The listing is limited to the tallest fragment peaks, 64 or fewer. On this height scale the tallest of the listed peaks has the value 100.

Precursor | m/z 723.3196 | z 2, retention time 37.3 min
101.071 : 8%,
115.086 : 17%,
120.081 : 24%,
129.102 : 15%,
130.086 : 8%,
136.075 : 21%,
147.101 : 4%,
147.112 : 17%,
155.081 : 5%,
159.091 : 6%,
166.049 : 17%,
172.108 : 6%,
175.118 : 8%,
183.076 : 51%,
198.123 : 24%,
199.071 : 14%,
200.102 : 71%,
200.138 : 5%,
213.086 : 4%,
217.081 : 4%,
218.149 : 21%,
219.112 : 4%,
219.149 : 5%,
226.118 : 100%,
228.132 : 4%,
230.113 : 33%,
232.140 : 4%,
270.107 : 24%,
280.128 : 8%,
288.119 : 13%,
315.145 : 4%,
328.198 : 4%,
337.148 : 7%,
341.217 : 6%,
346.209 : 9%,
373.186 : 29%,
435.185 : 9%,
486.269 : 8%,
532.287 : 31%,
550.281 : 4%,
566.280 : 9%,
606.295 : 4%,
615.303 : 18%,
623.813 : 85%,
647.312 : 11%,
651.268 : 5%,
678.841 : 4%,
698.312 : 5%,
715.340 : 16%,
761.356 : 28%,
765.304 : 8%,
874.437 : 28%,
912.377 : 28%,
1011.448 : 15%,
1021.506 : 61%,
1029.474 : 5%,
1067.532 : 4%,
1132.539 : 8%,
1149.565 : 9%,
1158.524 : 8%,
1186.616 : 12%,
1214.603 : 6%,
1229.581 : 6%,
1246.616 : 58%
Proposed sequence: DTAFVFNC(cam)QMGR
Est. probability: 90%
Could also be: -
Modified residues: carbamidomethylation on C8 | Formula: C61H92N18O19S2 | Calculated mass: 1444.6228 Da | Intensity explained: 16% | Precursor neutral mass: 1444.625 Da
Explained peaks: [(912.377, "y7"), (270.107, "b3-H2O"), (120.081, "F immonium"), (1011.448, "y8"), (199.071, "b2-H2O"), (288.119, "b3"), (435.185, "b4"), (175.118, "y1"), (765.304, "y6"), (1158.524, "y9"), (101.071, "Q immonium"), (651.268, "y5"), (217.081, "b2"), (232.140, "y2")]
Probable second peptide in the scan: AQPQFLNDWQAK (2+, m/z 723.36): y1 147.112, b2 200.102, y2 218.149, y3 346.209, y4 532.287, y5 647.312, y6 761.356, y7 874.437, y8 1021.506, y9 1149.565, y10 1246.616

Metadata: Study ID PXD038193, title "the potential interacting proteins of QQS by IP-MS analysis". This one is from Arabidopsis thaliana. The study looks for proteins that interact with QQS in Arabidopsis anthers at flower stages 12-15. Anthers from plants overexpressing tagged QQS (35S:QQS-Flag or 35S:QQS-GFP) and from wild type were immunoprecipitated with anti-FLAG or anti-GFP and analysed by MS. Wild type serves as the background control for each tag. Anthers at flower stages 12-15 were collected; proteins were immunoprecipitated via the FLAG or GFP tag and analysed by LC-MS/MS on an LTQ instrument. Protease used: trypsin. Fragmentation: HCD; instrument: LTQ.